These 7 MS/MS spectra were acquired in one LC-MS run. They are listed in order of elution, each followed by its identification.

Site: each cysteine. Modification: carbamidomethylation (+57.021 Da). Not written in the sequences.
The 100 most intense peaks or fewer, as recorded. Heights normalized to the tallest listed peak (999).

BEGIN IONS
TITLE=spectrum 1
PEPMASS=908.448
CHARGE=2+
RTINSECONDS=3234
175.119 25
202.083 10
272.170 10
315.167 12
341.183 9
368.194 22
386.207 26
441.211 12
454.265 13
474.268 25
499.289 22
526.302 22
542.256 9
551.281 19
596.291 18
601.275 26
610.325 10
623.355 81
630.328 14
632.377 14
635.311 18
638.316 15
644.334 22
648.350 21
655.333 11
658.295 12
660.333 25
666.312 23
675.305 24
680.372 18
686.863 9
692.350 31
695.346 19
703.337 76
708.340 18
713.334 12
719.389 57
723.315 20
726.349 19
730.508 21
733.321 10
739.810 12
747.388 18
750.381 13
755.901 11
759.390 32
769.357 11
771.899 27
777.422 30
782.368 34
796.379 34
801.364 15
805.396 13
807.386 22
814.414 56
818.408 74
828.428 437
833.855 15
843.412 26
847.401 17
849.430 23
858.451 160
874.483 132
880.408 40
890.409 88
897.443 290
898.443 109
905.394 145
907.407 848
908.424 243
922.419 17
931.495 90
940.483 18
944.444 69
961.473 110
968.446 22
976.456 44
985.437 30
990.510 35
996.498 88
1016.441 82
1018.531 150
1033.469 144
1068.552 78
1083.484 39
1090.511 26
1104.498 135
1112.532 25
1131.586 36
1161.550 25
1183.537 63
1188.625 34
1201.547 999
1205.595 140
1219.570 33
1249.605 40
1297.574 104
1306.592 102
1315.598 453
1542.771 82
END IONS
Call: AISNINPAQSDNDEAVR as its M+2 isotope (confidence 0.99)
Annotation:
| m/z | ion |
|---|---|
| 175.119 | y1 |
| 474.268 | y4 |
| 703.337 | y6 |
| 905.394 | y8 |
| 1033.469 | y9 |
| 1104.498 | y10 |
| 1201.547 | y11 |
| 601.275 | y11^2 |
| 1315.598 | y12 |
| 658.295 | y12^2 |
| 386.207 | b4 |
| 499.289 | b5 |
| 996.498 | b10 |
| 1016.441 | y9-NH3 |
| 1183.537 | y11-H2O |
| 1297.574 | y12-H2O |
| 368.194 | b4-H2O |
| 202.083 | int. SN |
| 315.167 | int. ISN |

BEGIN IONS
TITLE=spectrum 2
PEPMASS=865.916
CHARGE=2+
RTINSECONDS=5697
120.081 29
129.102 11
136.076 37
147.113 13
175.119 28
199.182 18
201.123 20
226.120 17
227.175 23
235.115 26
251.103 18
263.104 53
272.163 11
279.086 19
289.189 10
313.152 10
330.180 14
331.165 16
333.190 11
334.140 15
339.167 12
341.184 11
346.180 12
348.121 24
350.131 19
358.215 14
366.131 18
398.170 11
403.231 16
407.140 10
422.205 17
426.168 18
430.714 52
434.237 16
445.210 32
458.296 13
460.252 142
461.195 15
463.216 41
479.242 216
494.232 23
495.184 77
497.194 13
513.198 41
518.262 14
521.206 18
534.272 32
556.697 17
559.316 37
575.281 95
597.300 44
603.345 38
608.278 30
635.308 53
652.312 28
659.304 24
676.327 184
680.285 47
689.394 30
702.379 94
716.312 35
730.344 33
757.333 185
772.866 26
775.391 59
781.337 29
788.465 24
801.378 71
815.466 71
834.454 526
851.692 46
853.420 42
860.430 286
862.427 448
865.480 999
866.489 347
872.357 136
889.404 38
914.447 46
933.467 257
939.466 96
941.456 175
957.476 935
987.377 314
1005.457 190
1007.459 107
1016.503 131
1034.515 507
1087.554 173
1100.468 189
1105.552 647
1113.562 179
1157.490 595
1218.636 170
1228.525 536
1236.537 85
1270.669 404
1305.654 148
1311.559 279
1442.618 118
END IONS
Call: FDYSLATASVTN[Deamidated]GNAAK (confidence 0.99)
Protein's organism: Toxoplasma gondii
Annotation:
| m/z | ion |
|---|---|
| 147.113 | y1 |
| 289.189 | y3 |
| 403.231 | y4 |
| 460.252 | y5 |
| 575.281 | y6 |
| 676.327 | y7 |
| 775.391 | y8 |
| 862.427 | y9 |
| 933.467 | y10 |
| 1034.515 | y11 |
| 1105.552 | y12 |
| 1218.636 | y13 |
| 1305.654 | y14 |
| 263.104 | b2 |
| 426.168 | b3 |
| 513.198 | b4 |
| 129.102 | y1-H2O |
| 201.123 | y2-NH3 |
| 272.163 | y3-NH3 |
| 659.304 | y7-NH3 |
| 1016.503 | y11-H2O |
| 495.184 | b4-H2O |
| 608.278 | b5-H2O |
| 398.170 | a3 |
| 331.165 | int. ATAS |
| 348.121 | int. DYS-H2O |
| 366.131 | int. DYS |
| 120.081 | immonium F |
| 136.076 | immonium Y |

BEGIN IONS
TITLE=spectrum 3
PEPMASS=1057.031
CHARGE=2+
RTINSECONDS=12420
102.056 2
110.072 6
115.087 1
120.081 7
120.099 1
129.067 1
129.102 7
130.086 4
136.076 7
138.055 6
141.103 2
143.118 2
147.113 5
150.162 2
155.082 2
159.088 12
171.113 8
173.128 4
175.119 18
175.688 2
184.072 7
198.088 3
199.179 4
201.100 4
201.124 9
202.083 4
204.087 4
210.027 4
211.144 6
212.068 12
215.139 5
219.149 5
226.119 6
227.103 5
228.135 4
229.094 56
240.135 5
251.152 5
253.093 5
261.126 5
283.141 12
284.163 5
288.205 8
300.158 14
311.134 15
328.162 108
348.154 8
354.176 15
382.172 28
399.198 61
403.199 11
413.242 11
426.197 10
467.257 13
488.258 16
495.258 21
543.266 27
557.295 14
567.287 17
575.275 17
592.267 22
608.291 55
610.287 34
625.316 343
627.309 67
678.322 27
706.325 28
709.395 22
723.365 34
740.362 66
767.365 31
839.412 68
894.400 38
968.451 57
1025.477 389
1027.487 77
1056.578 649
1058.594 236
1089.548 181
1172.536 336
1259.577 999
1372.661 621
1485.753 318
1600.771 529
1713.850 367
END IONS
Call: NNVALDLISFGEVDHNAQR as its M+1 isotope (confidence 0.99)
Protein's organism: Toxoplasma gondii
Annotation:
| m/z | ion |
|---|---|
| 175.119 | y1 |
| 488.258 | y4 |
| 625.316 | y5 |
| 839.412 | y7 |
| 968.451 | y8 |
| 1025.477 | y9 |
| 1172.536 | y10 |
| 1259.577 | y11 |
| 1372.661 | y12 |
| 1485.753 | y13 |
| 1600.771 | y14 |
| 1713.850 | y15 |
| 229.094 | b2 |
| 328.162 | b3 |
| 399.198 | b4 |
| 627.309 | b6 |
| 608.291 | y5-NH3 |
| 678.322 | y12-NH3^2 |
| 212.068 | b2-NH3 |
| 311.134 | b3-NH3 |
| 382.172 | b4-NH3 |
| 495.258 | b5-NH3 |
| 610.287 | b6-NH3 |
| 723.365 | b7-NH3 |
| 201.100 | a2 |
| 143.118 | int. VA-CO |
| 171.113 | int. VA |
| 173.128 | int. IS-CO |
| 201.124 | int. IS |
| 253.093 | int. DH |
| 300.158 | int. ALD |
| 413.242 | int. ALDL |
| 102.056 | immonium E |
| 110.072 | immonium H |
| 120.081 | immonium F |

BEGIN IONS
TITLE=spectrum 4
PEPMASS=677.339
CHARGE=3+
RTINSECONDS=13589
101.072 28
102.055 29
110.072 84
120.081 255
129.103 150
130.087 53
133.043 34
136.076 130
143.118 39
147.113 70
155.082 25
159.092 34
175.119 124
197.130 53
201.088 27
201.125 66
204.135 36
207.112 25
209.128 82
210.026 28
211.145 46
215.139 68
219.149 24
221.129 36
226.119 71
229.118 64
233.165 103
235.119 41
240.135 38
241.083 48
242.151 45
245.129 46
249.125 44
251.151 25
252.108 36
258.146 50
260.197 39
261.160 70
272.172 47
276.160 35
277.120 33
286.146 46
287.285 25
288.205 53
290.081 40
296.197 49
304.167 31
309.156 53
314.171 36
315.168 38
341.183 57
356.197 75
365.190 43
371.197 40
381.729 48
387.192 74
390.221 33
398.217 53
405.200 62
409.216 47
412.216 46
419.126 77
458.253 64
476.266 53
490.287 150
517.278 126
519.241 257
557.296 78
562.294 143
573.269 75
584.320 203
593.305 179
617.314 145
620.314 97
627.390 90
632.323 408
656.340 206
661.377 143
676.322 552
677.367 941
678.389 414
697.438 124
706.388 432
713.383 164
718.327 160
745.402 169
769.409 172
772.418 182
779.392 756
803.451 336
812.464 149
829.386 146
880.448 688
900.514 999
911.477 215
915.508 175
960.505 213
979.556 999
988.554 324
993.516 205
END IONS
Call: IFQQVCEELTFLNEEK as its M+3 isotope (confidence 0.99)
Protein's organism: Toxoplasma gondii
Annotation:
| m/z | ion |
|---|---|
| 147.113 | y1 |
| 276.160 | y2 |
| 405.200 | y3 |
| 519.241 | y4 |
| 632.323 | y5 |
| 779.392 | y6 |
| 880.448 | y7 |
| 993.516 | y8 |
| 261.160 | b2 |
| 517.278 | b4 |
| 129.103 | y1-H2O |
| 130.087 | y1-NH3 |
| 258.146 | y2-H2O |
| 387.192 | y3-H2O |
| 617.314 | y10-H2O^2 |
| 233.165 | a2 |
| 419.126 | int. CEE |
| 101.072 | immonium Q |
| 102.055 | immonium E |
| 120.081 | immonium F |
| 133.043 | immonium C(cam) |

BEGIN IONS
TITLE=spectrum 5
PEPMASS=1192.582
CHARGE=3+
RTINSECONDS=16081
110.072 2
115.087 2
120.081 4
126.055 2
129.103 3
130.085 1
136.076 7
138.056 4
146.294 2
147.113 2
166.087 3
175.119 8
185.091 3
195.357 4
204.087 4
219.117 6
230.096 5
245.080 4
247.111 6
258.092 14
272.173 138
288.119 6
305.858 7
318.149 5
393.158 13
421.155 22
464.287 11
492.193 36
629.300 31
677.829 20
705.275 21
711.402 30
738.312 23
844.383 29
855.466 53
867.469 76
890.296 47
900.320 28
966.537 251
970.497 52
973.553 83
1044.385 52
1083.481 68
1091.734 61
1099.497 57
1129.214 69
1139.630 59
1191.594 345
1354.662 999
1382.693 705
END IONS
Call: VPGPIQFAGVTADEPCYAVM[Oxidation]VPSAEDLLAGNDPR as its M+3 isotope (confidence 0.90)
Protein's organism: Toxoplasma gondii
Annotation:
| m/z | ion |
|---|---|
| 175.119 | y1 |
| 272.173 | y2 |
| 629.300 | y6 |
| 855.466 | y8 |
| 970.497 | y9 |
| 1354.662 | y13 |
| 677.829 | y13^2 |
| 464.287 | b5 |
| 867.469 | b9 |
| 966.537 | b10 |
| 1382.693 | b14 |
| 185.091 | int. PS |
| 219.117 | int. VM[Oxidation]-CO |
| 230.096 | int. PC-CO |
| 247.111 | int. VM[Oxidation] |
| 258.092 | int. PC |
| 288.119 | int. TAD |
| 318.149 | int. AVM[Oxidation] |
| 421.155 | int. PCY |
| 492.193 | int. PCYA |
| 120.081 | immonium F |
| 136.076 | immonium Y |

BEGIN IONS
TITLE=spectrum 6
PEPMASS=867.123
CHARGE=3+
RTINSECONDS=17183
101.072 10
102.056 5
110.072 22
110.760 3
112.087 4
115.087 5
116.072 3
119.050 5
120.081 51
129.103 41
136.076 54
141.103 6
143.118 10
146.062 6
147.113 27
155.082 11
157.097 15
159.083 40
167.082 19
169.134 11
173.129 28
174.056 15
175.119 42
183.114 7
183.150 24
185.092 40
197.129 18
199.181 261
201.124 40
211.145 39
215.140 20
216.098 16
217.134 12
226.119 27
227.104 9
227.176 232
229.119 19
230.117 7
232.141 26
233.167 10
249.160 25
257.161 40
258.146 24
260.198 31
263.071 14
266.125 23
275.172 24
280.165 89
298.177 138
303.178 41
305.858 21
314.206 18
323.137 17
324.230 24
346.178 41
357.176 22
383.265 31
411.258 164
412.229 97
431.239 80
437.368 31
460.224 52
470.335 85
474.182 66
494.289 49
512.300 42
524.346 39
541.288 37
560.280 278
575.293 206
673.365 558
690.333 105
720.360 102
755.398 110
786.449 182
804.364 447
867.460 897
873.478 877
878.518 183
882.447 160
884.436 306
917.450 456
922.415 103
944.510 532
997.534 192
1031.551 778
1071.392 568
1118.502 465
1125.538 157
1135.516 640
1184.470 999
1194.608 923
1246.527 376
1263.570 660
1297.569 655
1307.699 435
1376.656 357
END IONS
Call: LILPSLLTNEEIQW[Dioxidation]LNDYHQK (confidence 0.90)
Annotation:
| m/z | ion |
|---|---|
| 147.113 | y1 |
| 275.172 | y2 |
| 412.229 | y3 |
| 575.293 | y4 |
| 804.364 | y6 |
| 917.450 | y7 |
| 1135.516 | y8 |
| 1263.570 | y9 |
| 1376.656 | y10 |
| 227.176 | b2 |
| 524.346 | b5 |
| 129.103 | y1-H2O |
| 257.161 | y2-H2O |
| 258.146 | y2-NH3 |
| 1118.502 | y8-NH3 |
| 199.181 | a2 |
| 280.165 | int. LPS-H2O |
| 298.177 | int. LPS |
| 314.206 | int. SLL |
| 324.230 | int. ILP |
| 411.258 | int. ILPS |
| 474.182 | int. TNEE |
| 101.072 | immonium Q |
| 102.056 | immonium E |
| 110.072 | immonium H |
| 136.076 | immonium Y |

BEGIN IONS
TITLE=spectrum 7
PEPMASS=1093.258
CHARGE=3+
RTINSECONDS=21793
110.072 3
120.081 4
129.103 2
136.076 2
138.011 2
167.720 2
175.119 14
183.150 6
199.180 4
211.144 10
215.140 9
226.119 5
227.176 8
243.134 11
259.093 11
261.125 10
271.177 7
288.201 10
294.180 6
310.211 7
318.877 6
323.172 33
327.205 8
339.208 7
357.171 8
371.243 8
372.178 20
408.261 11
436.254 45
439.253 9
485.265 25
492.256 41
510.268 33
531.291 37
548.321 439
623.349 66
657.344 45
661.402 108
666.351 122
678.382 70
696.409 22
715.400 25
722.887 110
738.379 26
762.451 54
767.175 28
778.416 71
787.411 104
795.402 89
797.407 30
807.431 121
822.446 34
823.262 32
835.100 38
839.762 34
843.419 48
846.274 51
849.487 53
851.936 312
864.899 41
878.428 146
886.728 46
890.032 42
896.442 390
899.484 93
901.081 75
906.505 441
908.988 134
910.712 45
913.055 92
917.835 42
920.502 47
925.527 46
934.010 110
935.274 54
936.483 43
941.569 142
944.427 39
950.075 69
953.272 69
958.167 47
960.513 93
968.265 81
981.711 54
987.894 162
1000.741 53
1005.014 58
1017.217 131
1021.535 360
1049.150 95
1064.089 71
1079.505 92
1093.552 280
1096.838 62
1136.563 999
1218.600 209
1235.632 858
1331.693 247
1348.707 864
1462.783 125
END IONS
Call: SVHSVLN[Deamidated]GTPPQILEELILVDDGSTLPYIR as its M+1 isotope (confidence 0.90)
Protein's organism: Toxoplasma gondii
Annotation:
| m/z | ion |
|---|---|
| 175.119 | y1 |
| 288.201 | y2 |
| 548.321 | y4 |
| 661.402 | y5 |
| 762.451 | y6 |
| 849.487 | y7 |
| 906.505 | y8 |
| 1021.535 | y9 |
| 1136.563 | y10 |
| 1235.632 | y11 |
| 1348.707 | y12 |
| 510.268 | b5 |
| 623.349 | b6 |
| 738.379 | b7 |
| 795.402 | b8 |
| 896.442 | b9 |
| 1218.600 | b12 |
| 1331.693 | b13 |
| 666.351 | b13^2 |
| 722.887 | b14^2 |
| 787.411 | b15^2 |
| 851.936 | b16^2 |
| 271.177 | y2-NH3 |
| 531.291 | y4-NH3 |
| 492.256 | b5-H2O |
| 878.428 | b9-H2O |
| 657.344 | b13-H2O^2 |
| 778.416 | b15-H2O^2 |
| 843.419 | b16-NH3^2 |
| 899.484 | b17-H2O^2 |
| 183.150 | int. LP-CO |
| 199.180 | int. IL-CO |
| 211.144 | int. LP |
| 215.140 | int. TL |
| 226.119 | int. PQ |
| 227.176 | int. IL |
| 243.134 | int. LE |
| 259.093 | int. EE |
| 261.125 | int. PY |
| 323.172 | int. PPQ |
| 372.178 | int. LEE |
| 436.254 | int. PPQI |
| 678.382 | int. PPQILE |
| 110.072 | immonium H |
| 136.076 | immonium Y |

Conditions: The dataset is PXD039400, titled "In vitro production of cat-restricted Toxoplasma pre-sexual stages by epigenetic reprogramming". Species in the dataset: Homo sapiens and Toxoplasma gondii RH. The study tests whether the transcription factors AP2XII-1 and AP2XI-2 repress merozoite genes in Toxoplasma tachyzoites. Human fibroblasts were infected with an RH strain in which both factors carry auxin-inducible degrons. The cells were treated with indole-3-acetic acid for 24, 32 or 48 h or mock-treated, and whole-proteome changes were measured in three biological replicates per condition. Sample conditions: strain: RH AP2XII-1 mAID / AP2XI-2 mAID; material: infected human foreskin fibroblast cells; genotype: AP2XII-1 and AP2XI-2 conditional double knockdown (auxin-inducible degron); treatment: indole-3-acetic acid (AP2 depletion); time: 48 h; medium: DMEM with 10% fetal bovine serum. Enzymatic digestion was performed using trypsin. Acquisition was done on Q Exactive HF.